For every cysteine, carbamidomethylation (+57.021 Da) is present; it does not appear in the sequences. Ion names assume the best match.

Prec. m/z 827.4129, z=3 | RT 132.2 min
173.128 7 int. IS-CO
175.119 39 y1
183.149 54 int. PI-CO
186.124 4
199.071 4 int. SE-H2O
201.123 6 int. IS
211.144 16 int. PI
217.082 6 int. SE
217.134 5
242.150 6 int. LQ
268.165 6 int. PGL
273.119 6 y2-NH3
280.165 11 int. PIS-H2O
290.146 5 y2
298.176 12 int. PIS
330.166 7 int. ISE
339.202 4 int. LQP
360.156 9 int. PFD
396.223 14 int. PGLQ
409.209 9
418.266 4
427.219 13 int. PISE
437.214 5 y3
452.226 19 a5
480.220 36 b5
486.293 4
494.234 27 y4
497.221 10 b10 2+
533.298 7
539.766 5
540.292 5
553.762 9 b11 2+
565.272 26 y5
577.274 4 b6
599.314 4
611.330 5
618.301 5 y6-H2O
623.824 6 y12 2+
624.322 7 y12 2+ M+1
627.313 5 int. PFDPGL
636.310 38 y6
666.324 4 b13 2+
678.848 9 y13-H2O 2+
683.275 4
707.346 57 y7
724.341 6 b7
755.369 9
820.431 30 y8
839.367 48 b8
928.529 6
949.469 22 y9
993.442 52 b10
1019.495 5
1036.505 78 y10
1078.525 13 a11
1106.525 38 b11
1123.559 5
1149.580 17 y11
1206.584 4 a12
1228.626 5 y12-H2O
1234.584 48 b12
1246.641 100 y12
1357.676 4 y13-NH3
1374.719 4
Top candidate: GVDAHPFDPGLQPISELAAAGFDR - almost certain, 99%
PTMs: none
Bonds covered: 18 of 23

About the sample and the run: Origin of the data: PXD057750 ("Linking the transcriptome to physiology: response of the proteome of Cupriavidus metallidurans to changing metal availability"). Species sampled: Cupriavidus metallidurans CH34. Sample conditions: medium: Tris-buffered mineral salt medium with sodium gluconate. The peptides come from proteins digested with trypsin. Acquisition: HCD on Orbitrap Exploris 480.